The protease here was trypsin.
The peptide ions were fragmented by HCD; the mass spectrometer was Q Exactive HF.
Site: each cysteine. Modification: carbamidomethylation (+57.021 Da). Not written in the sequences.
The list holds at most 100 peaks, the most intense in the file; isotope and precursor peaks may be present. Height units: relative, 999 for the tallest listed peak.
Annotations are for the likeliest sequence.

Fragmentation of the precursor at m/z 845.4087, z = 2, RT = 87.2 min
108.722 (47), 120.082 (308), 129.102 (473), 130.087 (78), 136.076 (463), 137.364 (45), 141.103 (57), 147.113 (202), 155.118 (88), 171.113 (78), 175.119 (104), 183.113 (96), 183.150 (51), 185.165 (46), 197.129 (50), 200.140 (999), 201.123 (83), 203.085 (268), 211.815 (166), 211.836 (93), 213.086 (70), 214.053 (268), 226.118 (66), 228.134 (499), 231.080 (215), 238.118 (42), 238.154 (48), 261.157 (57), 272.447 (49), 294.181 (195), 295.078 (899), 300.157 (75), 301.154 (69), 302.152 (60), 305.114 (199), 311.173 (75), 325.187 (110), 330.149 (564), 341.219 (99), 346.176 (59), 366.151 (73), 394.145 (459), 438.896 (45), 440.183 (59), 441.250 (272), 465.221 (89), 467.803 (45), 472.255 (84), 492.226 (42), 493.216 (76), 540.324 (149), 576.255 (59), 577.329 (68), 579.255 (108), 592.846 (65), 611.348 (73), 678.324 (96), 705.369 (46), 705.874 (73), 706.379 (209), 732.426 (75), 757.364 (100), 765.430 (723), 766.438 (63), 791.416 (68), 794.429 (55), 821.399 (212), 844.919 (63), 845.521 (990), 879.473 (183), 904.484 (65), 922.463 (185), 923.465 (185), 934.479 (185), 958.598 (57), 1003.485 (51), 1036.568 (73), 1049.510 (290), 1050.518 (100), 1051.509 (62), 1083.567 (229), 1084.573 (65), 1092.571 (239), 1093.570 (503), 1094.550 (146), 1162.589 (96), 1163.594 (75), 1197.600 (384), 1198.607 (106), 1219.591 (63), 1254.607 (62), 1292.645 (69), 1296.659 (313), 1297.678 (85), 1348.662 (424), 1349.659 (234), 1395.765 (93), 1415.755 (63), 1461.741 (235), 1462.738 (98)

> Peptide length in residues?
15 amino acid residues.

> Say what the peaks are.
[(147.113, "y1"), (294.181, "y2"), (441.250, "y3"), (540.324, "y4"), (611.348, "y5"), (765.430, "y7"), (879.473, "y8"), (1083.567, "y10"), (1197.600, "y11"), (1296.659, "y12"), (1395.765, "y13"), (295.078, "b2"), (394.145, "b3"), (493.216, "b4"), (129.102, "y1-H2O"), (130.087, "y1-NH3"), (231.080, "b2-CH4SO"), (330.149, "b3-CH4SO"), (366.151, "a3"), (465.221, "a4"), (226.118, "PGA internal"), (228.134, "GAV internal"), (325.187, "PGAV internal"), (472.255, "PGAVF internal"), (120.082, "Imm-F"), (766.438, "y7 isotope"), (1084.573, "y10 isotope"), (1198.607, "y11 isotope")]

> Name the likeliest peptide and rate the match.
M[Oxidation]M[Oxidation]VVNGFNPGAVFFK (0.99)

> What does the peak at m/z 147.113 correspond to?
That peak, m/z 147.113, is y1: the last residue (K), charge 1+.

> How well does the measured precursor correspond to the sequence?
The theoretical m/z is 845.4100, which gives an error of -1.6 ppm.